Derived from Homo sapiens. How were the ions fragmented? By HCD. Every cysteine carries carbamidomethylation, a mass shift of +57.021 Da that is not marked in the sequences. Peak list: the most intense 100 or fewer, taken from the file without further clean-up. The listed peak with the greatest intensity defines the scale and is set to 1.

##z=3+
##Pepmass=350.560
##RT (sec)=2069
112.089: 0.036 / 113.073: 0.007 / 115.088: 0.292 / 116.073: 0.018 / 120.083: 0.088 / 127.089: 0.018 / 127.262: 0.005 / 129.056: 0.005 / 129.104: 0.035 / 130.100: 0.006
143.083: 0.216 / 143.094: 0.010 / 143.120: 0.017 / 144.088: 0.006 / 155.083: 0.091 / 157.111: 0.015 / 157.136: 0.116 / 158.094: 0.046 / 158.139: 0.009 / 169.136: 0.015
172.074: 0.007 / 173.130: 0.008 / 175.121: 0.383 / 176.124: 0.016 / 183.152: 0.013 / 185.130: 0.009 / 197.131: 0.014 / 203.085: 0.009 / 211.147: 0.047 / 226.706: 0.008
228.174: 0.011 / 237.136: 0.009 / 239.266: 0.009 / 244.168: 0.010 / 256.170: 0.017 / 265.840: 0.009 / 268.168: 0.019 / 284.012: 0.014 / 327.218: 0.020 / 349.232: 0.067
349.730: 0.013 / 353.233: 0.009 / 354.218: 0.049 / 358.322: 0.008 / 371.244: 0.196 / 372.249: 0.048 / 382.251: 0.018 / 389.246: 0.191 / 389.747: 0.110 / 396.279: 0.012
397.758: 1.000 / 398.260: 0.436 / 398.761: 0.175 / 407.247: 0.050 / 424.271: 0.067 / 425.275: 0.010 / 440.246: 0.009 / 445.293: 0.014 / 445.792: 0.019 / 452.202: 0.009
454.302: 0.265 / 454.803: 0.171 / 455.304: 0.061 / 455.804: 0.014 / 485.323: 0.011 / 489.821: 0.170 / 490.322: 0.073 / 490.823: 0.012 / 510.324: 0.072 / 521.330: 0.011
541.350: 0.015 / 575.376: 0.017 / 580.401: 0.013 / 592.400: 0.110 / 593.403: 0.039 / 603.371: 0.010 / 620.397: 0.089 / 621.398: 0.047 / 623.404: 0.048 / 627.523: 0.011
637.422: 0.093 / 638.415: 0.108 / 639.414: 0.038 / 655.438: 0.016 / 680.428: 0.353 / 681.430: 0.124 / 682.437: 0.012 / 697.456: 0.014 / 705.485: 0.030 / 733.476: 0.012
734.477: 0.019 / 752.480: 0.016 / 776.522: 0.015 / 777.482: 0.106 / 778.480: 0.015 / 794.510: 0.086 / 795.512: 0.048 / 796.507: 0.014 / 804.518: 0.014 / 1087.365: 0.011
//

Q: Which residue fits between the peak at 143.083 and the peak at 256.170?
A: Observed difference: 113.087. Matching residue: leucine or isoleucine (L/I). Residue mass: 113.084.

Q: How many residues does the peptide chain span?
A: Peptide length = 10 residues.

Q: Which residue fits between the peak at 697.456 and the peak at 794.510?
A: That is a gap of 97.054, so it matches proline (P) (residue mass 97.053).

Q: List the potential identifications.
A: {"AAIPGLRPVR": 0.99}

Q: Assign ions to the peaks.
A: 112.089 is imm R-NH3, 115.088 is a2, 127.089 is internal-PG-CO, 143.083 is b2, 144.088 is b2 iso1, 155.083 is internal-PG, 157.111 is y1-H2O, 157.136 is internal-AI-CO, 158.094 is y1-NH3, 158.139 is internal-AI-CO iso1, 169.136 is internal-PV-CO, 175.121 is y1, 176.124 is y1 iso1, 183.152 is internal-IP-CO, 185.130 is internal-AI, 197.131 is internal-PV, 211.147 is internal-IP, 228.174 is a3, 256.170 is b3, 268.168 is internal-IPG, 327.218 is internal-GLR, 353.233 is y3-H2O, 354.218 is y3-NH3, 371.244 is y3, 372.249 is y3 iso1, 389.246 is y7-NH3++, 389.747 is y7-NH3++ iso1, 397.758 is y7++, 398.260 is y7++ iso1, 398.761 is y7++ iso2, 424.271 is internal-PGLR, 425.275 is internal-PGLR iso1, 445.792 is y8-NH3++, 454.302 is y8++, 454.803 is y8++ iso1, 455.304 is y8++ iso2, 455.804 is y8++ iso3, 489.821 is y9++, 490.322 is y9++ iso1, 490.823 is y9++ iso2, 510.324 is y4-NH3, 521.330 is internal-PGLRP, 620.397 is internal-PGLRPV, 621.398 is internal-PGLRPV iso1, 623.404 is y5-NH3, 680.428 is y6-NH3, 681.430 is y6-NH3 iso1, 682.437 is y6-NH3 iso2, 697.456 is y6, 777.482 is y7-NH3, 778.480 is y7-NH3 iso1, 794.510 is y7, 795.512 is y7 iso1

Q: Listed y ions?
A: y1, y3, y6, y7, y8 and y9.

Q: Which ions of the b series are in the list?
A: b2 and b3.

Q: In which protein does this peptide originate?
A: Tyrosine aminotransferase (TAT, P17735), residues 358 to 367.